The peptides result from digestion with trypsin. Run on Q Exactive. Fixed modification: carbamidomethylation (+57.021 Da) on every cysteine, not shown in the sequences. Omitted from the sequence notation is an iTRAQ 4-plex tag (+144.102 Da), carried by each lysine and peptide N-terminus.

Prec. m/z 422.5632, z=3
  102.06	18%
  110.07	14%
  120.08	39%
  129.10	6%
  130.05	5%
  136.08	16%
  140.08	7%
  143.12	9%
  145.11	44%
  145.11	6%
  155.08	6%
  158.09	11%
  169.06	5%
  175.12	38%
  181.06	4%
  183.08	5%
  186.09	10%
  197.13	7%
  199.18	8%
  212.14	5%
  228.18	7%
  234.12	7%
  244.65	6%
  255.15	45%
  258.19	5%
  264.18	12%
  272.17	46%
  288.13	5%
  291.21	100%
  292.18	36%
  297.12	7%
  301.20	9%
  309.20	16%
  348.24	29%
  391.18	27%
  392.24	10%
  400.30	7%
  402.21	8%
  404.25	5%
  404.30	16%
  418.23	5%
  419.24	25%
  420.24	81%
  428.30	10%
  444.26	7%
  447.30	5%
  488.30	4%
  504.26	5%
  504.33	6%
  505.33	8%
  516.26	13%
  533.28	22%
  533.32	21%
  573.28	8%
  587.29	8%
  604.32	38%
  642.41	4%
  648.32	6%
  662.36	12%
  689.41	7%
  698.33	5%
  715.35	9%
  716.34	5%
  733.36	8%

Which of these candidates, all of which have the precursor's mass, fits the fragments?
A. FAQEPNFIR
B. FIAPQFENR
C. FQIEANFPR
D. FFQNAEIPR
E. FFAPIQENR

C
Matches (b and y ions) = 2 for A, 2 for B, 10 for C, 3 for D and 2 for E.

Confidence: 0.99
Annotated peaks: 102.06: Imm-E; 120.08: Imm-F; 145.11: cleaved tag; 158.09: y1-NH3; 175.12: y1; 186.09: internal AN; 255.15: y2-NH3; 264.18: a1; 272.17: y2; 292.18: b1; 392.24: a2; 402.21: y3-NH3; 419.24: y3; 420.24: b2; 505.33: a3; 516.26: y4-NH3; 533.28: y4; 533.32: b3; 587.29: y5-NH3; 604.32: y5; 662.36: b4; 715.35: y6-H2O; 716.34: y6-NH3; 733.36: y6